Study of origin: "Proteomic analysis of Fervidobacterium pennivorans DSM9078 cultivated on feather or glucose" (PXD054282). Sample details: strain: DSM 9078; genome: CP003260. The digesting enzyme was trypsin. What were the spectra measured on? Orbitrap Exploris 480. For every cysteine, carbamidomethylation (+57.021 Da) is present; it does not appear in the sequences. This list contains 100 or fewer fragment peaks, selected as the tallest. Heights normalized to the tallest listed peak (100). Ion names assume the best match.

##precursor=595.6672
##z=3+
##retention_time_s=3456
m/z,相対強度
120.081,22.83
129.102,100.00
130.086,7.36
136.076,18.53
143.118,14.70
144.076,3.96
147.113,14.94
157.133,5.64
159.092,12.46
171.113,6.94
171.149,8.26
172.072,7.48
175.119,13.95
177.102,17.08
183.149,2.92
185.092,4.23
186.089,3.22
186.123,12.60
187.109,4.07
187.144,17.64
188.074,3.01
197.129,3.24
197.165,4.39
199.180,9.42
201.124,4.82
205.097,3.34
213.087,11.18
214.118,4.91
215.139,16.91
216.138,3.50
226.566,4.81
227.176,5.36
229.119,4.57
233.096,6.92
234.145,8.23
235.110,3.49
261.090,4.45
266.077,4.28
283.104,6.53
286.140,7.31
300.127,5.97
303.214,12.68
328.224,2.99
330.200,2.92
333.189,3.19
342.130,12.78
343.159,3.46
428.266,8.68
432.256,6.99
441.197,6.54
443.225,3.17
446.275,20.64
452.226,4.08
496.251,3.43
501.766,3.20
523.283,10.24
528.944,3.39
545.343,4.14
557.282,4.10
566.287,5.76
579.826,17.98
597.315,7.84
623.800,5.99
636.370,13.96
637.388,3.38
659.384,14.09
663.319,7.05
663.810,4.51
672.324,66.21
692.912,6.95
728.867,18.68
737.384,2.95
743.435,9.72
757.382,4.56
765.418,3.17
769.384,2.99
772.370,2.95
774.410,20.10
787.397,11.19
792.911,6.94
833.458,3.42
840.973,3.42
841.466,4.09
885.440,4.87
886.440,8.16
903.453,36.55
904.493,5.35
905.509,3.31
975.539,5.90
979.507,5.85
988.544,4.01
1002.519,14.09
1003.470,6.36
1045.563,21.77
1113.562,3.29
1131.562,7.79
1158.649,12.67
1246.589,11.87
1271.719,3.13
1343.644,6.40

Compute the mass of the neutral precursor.
1783.980 Da, where the mass equals 3 times (m/z − 1.00728).

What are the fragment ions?
ion	m/z
y1 +K	147.113
y2 +S	234.145
y9	988.544
y10 +G	1045.563
y10(2+)	523.283
y11 +I	1158.649
y11(2+)	579.826
y12(2+) +I	636.370
y13(2+) +L	692.912
y14(2+) +T	743.435
b2 +NG	172.072
b3 +Q	300.127
y1-18	129.102
y1-17	130.086
b3-17	283.104
b5-18	496.251
a2	144.076

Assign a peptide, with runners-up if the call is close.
{"NGQTLIIGGLAREEVSK": "99%"}

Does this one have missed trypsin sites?
Missed cleavages: 1; C-terminal to R12.

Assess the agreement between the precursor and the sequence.
The error is +0.3 ppm, given a calculated m/z of 595.6670.

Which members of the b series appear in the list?
b2 and b3.

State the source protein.
Type II secretory pathway, component PulD (Ferpe_1676, H9UDZ1), residues 1338 to 1354.